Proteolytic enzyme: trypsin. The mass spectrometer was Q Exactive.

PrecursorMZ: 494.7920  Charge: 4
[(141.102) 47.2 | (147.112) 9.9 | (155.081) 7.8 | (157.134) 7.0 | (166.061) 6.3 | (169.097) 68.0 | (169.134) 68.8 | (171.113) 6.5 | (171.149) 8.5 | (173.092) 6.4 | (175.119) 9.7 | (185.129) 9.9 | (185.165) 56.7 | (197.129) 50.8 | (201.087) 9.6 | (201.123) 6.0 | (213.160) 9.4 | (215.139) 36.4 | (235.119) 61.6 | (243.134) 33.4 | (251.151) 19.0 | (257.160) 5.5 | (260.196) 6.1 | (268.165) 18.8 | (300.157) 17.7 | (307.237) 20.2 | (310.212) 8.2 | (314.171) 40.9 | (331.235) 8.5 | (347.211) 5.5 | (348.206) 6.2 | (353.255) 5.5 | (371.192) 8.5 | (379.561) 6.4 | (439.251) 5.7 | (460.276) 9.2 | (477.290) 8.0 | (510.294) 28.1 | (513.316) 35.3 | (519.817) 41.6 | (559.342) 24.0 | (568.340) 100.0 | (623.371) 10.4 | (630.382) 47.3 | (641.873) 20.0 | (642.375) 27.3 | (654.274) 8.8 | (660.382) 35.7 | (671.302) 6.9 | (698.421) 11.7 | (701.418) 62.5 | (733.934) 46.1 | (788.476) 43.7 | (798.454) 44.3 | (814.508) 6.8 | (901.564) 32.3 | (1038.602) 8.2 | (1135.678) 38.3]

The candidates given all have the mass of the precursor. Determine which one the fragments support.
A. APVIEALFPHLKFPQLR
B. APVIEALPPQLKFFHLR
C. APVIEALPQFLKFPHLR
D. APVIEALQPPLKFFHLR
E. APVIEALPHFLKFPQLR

APVIEALFPHLKFPQLR, candidate A. Matching the b and y ions to the spectrum gives 16 for A, 8 for B, 8 for C, 8 for D and 13 for E.

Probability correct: 0.99
Annotation: [(141.102, "a2"), (157.134, "internal AL-CO"), (169.097, "b2"), (169.134, "internal PV-CO"), (173.092, "internal EA-CO"), (175.119, "y1"), (185.129, "internal AL"), (185.165, "internal VI-CO"), (197.129, "internal PV"), (201.087, "internal EA"), (213.160, "internal VI"), (215.139, "internal IE-CO"), (235.119, "internal PH"), (243.134, "internal IE"), (251.151, "internal HL"), (257.160, "y4²⁺"), (268.165, "b3"), (310.212, "internal PVI"), (314.171, "internal IEA"), (348.206, "internal PHL"), (510.294, "b5"), (513.316, "y4"), (519.817, "y8²⁺"), (568.340, "y9²⁺"), (641.873, "y10²⁺"), (642.375, "y10²⁺ M+1"), (660.382, "y5"), (698.421, "y11²⁺"), (733.934, "y12²⁺"), (788.476, "y6"), (798.454, "y13²⁺"), (901.564, "y7"), (1135.678, "y9")]
Looks chimeric with: NADLDAALAAVEALK, charge 3, m/z 495.60; its peaks: y1 147.112, y2 260.196, y3 331.235, y4 460.276, y5 559.342, y6 630.382, b7 671.302, y7 701.418, y8 814.508